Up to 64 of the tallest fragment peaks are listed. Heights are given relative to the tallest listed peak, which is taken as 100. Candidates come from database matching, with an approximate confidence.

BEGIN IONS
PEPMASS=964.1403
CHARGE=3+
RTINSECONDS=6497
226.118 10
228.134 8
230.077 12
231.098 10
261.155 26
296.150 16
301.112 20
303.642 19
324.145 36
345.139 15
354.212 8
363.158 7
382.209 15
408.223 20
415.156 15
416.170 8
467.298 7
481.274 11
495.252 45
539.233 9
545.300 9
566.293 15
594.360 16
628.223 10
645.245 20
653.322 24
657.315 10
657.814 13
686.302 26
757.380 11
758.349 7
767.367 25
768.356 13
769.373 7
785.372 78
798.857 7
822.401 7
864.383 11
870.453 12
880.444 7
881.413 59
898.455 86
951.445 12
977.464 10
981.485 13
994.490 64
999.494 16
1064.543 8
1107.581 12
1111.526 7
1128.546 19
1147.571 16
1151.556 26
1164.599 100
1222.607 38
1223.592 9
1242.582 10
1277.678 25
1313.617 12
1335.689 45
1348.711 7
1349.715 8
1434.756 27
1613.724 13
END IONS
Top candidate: HWTNFVITENANDAIGILNNSASFNK
Estimated probability: 0.99
Other possibilities: none in contention
Mods: none; Chemical formula: C128H192N36O41; Calculated mass: 2889.4046 Da; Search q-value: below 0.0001; From protein: NF-kappa-B-repressing factor (NKRF, O15226); Measured neutral mass: 2889.399 Da; Order not shown by the fragments: H1-W2, T3-N4, N12-D13, N25-K26
Fragment ions:
- 1164.599: y11
- 898.455: b7
- 785.372: b6
- 994.490: y9
- 881.413: y8
- 495.252: y4
- 324.145: b2
- 261.155: y2
- 686.302: b5
- 767.367: y7
- 1277.678: y12
- 653.322: y6
- 301.112: int. AND
- 408.223: y3
- 1128.546: b9
- 1147.571: y11-NH3
- 999.494: b8
- 296.150: a2
- 345.139: int. TEN
- 566.293: y5
- 415.156: int. NAND
- 981.485: b8-H2O
- 768.356: b6-NH3
- 657.814: b11^2+ isotope
- 1613.724: b14
- 1313.617: b11
- 230.077: int. ND
- 1107.581: y10
- 870.453: a7
- 757.380: a6
- 864.383: y8-NH3
- 657.315: b11^2+
- 1242.582: b10
- 231.098: int. TE
- 977.464: y9-NH3
- 539.233: b4
- 1349.715: y13 isotope
- 228.134: int. LN
- 1348.711: y13
- 1111.526: b9-NH3
- 880.444: b7-H2O
- 798.857: b14-NH3^2+
Probably mixed in: LPNGLVIASLENYSPVSR [z=2] - b4 382.209, y5 545.300, b6 594.360, y8 951.445, y11 1222.607, y12 1335.689, y13 1434.756

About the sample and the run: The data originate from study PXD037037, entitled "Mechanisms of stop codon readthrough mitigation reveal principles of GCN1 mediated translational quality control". Species listed for the study: Caenorhabditis elegans and Homo sapiens. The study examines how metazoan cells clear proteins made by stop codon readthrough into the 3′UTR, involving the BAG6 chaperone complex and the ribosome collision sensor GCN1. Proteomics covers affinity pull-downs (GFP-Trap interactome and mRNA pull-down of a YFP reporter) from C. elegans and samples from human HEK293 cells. Digested with trypsin. Tandem mass spectra were obtained on Q Exactive HF by means of HCD fragmentation.